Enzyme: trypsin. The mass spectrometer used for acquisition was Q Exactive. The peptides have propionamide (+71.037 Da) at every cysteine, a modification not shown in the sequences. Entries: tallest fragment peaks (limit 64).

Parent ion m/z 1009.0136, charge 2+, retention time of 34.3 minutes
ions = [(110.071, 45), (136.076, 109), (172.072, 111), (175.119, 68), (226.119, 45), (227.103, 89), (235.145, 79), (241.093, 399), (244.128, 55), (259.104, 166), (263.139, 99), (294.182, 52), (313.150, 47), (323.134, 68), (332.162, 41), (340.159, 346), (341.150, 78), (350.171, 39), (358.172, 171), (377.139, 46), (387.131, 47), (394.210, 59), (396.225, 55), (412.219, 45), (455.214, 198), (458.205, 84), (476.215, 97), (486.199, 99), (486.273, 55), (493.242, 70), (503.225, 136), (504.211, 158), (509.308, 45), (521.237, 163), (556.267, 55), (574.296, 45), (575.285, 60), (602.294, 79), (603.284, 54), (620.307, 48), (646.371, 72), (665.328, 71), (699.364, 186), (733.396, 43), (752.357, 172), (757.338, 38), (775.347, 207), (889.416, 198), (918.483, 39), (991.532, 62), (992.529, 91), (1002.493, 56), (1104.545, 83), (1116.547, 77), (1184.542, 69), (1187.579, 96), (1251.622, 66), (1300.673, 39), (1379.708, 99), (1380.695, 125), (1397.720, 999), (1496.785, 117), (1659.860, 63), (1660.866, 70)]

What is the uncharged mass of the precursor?
2016.013 Da, i.e. (m/z − 1.00728) × 2.

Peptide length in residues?
Peptide length = 19 residues.

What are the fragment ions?
294.182 = y(2) +FK, 665.328 = y(6), 752.357 = y(7) +S, 889.416 = y(8) +H, 1002.493 = y(9) +I, 1116.547 = y(10) +N, 1187.579 = y(11) +A, 1300.673 = y(12) +L, 1397.720 = y(13) +P, 699.364 = y(13)(2+), 1496.785 = y(14) +V, 1659.860 = y(15) +Y, 172.072 = b(2) +NG, 259.104 = b(3) +S, 358.172 = b(4) +V, 521.237 = b(5) +Y, 620.307 = b(6) +V, 493.242 = y(9)-17(2+), 1379.708 = y(13)-18, 1380.695 = y(13)-17, 241.093 = b(3)-18, 340.159 = b(4)-18, 341.150 = b(4)-17, 503.225 = b(5)-18, 504.211 = b(5)-17, 602.294 = b(6)-18, 603.284 = b(6)-17, 226.119 = internal-GSV-18, 235.145 = internal-VY-28, 244.128 = internal-GSV, 263.139 = internal-VY, 332.162 = internal-SVY-18, 350.171 = internal-SVY, 396.225 = internal-PLAN, 509.308 = internal-PLANI, 646.371 = internal-PLANIH, 110.071 = imm(H), 136.076 = imm(Y), 1660.866 = y(15)+i

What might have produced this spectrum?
{"NGSVYVPLANIHSGQGEFK": "near certain, 99%"}

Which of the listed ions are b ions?
b2, b3, b4, b5 and b6.

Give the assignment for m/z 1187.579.
The signal at m/z 1187.579 corresponds to y(11), namely the last 11 residues (ANIHSGQGEFK), charge 1+.

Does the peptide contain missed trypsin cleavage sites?
Missed sites: 0.

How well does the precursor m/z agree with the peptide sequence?
m/z calculated: 1009.0105. Resulting error: +3.1 ppm.